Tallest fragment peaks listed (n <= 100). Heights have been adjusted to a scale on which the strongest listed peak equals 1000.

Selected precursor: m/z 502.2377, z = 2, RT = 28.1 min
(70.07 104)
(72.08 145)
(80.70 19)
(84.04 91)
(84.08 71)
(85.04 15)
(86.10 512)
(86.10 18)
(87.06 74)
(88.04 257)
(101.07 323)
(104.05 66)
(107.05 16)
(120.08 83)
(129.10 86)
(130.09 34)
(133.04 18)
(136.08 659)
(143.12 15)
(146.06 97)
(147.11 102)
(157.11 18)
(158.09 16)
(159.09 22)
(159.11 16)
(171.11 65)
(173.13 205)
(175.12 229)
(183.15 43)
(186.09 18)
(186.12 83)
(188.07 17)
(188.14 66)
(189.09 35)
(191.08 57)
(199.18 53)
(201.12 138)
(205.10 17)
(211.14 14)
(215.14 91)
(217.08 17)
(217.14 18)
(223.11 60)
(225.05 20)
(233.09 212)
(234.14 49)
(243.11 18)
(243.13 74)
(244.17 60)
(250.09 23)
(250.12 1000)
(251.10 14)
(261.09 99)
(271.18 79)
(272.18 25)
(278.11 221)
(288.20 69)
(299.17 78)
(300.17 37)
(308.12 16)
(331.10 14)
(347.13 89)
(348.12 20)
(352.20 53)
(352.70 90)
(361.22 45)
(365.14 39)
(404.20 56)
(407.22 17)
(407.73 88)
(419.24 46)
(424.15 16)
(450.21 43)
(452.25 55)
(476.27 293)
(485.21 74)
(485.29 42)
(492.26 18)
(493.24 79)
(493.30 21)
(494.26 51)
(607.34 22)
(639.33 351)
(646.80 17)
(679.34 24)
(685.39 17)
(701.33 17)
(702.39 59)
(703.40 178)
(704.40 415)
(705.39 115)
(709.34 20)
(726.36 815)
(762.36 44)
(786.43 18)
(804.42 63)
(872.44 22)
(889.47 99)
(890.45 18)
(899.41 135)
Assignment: NYSYGMLR, 99%
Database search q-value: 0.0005; From protein: Luciferin 4-monooxygenase (PSYICH_LOCUS7509, A0A9P0CUF8); Residues: 106-113; Taxon: Psylliodes chrysocephalus; Observed mass: 1002.461 Da; Residues whose order the peaks leave open: N1-Y2
Assigned peaks:
175.12 y1+
288.20 y2+
419.24 y3+
476.27 y4+
639.33 y5+
726.36 y6+
278.11 b2+
365.14 b3+
157.11 y1-H2O+
158.09 y1-NH3+
271.18 y2-NH3+
709.34 y6-NH3+
261.09 b2-NH3+
347.13 b3-H2O+
348.12 b3-NH3+
87.06 a1+
250.12 a2+
308.12 SYG internal
86.10 immonium L/I
104.05 immonium M
136.08 immonium Y
Probably mixed in: IGQPIMSVR/2 at m/z 500.78, with b2+ 171.11, b3+ 299.17, y3+ 361.22, y4+ 492.26, y6+ 702.39

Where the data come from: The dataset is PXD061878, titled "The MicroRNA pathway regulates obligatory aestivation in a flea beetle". Source species: Psylliodes chrysocephalus. The sample: material: whole body, adult females (pool of 4). The proteins underwent trypsin digestion. The instrument was Q Exactive, and the fragmentation method was HCD.